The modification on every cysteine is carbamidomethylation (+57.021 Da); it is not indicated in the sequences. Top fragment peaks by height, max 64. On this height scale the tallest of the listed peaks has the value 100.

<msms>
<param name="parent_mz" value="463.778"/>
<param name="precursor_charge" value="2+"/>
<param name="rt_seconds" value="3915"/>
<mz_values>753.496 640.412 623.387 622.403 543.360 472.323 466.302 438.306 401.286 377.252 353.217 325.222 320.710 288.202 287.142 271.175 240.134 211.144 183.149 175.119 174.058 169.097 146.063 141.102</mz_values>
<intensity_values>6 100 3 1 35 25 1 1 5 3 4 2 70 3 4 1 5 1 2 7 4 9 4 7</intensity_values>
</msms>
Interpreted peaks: 175.119: y1 +R, 288.202: y2 +L, 401.286: y3 +L, 472.323: y4 +A, 543.360: y5 +A, 640.412: y6 +P, 320.710: y6²⁺, 753.496: y7 +L, 377.252: y7²⁺, 174.058: b1 +[+42.0106]-M, 287.142: b2 +L, 271.175: y2-NH3, 623.387: y6-NH3, 146.063: a1, 141.102: int PA-CO, 169.097: int PA, 183.149: int LP-CO, 211.144: int LP, 240.134: int PAA, 353.217: int LPAA, 466.302: int PAALL
Likeliest peptide: [+42.0106]-MLPAALLR
Confidence: 0.99
Alternative assignments: none in contention
Calculated monoisotopic mass: 925.5419 Da | Share of listed intensity explained: 99% | Cleavages seen: 7 of 7 | Protein: ATP synthase F(1) complex subunit delta, mitochondrial (ATP5F1D, P30049) | Residues: 1-8 | Species: Homo sapiens | Stretches of unproven order: none

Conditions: The sample originates from Homo sapiens. The protease here was trypsin. Method used for fragmentation: HCD.